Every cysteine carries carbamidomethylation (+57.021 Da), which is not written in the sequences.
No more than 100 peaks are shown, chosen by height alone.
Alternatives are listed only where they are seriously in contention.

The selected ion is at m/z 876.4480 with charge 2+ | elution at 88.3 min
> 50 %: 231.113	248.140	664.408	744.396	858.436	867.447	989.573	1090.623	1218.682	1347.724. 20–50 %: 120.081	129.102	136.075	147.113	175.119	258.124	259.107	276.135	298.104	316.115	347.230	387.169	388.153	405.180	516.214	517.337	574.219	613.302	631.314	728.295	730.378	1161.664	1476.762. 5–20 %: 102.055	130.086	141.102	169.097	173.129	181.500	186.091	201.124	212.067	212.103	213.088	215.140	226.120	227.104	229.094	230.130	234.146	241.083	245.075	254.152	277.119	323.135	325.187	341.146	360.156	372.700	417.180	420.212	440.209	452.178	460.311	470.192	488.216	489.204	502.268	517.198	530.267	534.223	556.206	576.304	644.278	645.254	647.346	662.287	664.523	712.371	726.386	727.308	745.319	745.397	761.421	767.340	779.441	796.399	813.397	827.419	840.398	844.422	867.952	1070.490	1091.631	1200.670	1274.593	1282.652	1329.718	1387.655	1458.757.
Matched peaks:
| m/z | ion |
|---|---|
| 147.113 | y1 +K |
| 347.230 | y3 +TV |
| 460.311 | y4 +L |
| 517.337 | y5 +G |
| 664.408 | y6 +F |
| 779.441 | y7 +D |
| 989.573 | y9 +LP |
| 1090.623 | y10 +T |
| 1161.664 | y11 +A |
| 1218.682 | y12 +G |
| 1347.724 | y13 +E |
| 1476.762 | y14 +E |
| 276.135 | b2 +QF |
| 405.180 | b3 +E |
| 534.223 | b4 +E |
| 662.287 | b6 +GA |
| 129.102 | y1-H2O |
| 130.086 | y1-NH3 |
| 761.421 | y7-H2O |
| 1200.670 | y12-H2O |
| 1329.718 | y13-H2O |
| 1458.757 | y14-H2O |
| 730.378 | y14-NH3²⁺ |
| 258.124 | b2-H2O |
| 259.107 | b2-NH3 |
| 387.169 | b3-H2O |
| 388.153 | b3-NH3 |
| 516.214 | b4-H2O |
| 517.198 | b4-NH3 |
| 574.219 | b5-NH3 |
| 644.278 | b6-H2O |
| 645.254 | b6-NH3 |
| 745.319 | b7-H2O |
| 1070.490 | b10-H2O |
| 1274.593 | b12-H2O |
| 1387.655 | b13-H2O |
| 248.140 | a2 |
| 867.447 | precursor-H2O²⁺ |
| 173.129 | TV-CO internal |
| 201.124 | TV internal |
| 213.088 | PD internal |
| 215.140 | TL internal |
| 277.119 | FE internal |
| 298.104 | EEG-H2O internal |
| 316.115 | EEG internal |
| 360.156 | PDF internal |
| 417.180 | PDFG internal |
| 530.267 | PDFGL internal |
| 631.314 | PDFGLT internal |
| 102.055 | imm(E) |
| 120.081 | imm(F) |
| 867.952 | precursor-H2O²⁺ 13C |
| 1091.631 | y10 13C |
Proposed sequence: QFEEGATLPDFGLTVK, 0.98
Modified residues: none
Molecular formula: C80H122N18O26
Error: +2.1 ppm
Intensity explained: 67%
Bonds covered: 12 of 15
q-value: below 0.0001
From protein: ATG8-interacting protein 1 (KIW84_033597, A0A9D4XWB6)
Location: 211-226
Observed mass: 1750.881 Da
Order not shown by the fragments: Q1-F2, L8-P9, T14-V15

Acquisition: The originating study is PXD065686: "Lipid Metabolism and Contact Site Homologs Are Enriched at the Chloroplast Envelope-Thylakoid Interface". The specimen is from Lathyrus oleraceus. The peptides come from proteins digested with trypsin. The measurements were made on Orbitrap Eclipse.